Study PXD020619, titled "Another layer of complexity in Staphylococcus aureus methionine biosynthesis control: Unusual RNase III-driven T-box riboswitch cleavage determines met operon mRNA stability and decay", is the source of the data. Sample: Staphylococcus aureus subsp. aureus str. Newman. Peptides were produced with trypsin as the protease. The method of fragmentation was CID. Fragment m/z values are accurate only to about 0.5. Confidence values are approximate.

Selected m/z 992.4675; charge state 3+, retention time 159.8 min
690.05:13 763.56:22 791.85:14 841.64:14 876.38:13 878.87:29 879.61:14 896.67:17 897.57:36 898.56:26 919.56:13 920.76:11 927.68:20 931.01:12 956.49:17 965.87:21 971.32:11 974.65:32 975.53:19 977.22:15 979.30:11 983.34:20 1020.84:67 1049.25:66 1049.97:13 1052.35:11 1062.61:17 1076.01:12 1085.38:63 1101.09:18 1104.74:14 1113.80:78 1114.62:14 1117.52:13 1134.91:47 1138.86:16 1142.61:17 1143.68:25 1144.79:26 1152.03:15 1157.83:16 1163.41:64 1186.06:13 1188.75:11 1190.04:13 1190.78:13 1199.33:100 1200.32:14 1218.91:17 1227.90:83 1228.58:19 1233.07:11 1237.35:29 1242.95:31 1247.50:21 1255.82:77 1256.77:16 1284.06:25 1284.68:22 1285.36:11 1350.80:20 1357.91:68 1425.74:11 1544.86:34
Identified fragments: y9 1052.35, y10 1199.33, y13 2+ 791.85, y14 2+ 841.64, y17 2+ 1020.84, y18 2+ 1049.25, y19 2+ 1113.80, y20 2+ 1163.41, y21 2+ 1227.90, y22 2+ 1284.06, y23 2+ 1357.91, y7-H2O 876.38, y10 isotope 1200.32
Likeliest peptide: GFGFIEVEGENDVFVHFSAINQD[+57.0215]GYK, 30%; alternatively GFGFIEVEGENDVFVH[+57.0215]FSAINQDGYK, 15%; alternatively [+57.0215]-GFGFIEVEGENDVFVHFSAINQDGYK, 10%; alternatively GFGFIEVEGENDVFVHFSAINQDGYK[+57.0215], 5%; alternatively something else, 40%
Neutral mass: 2974.381 Da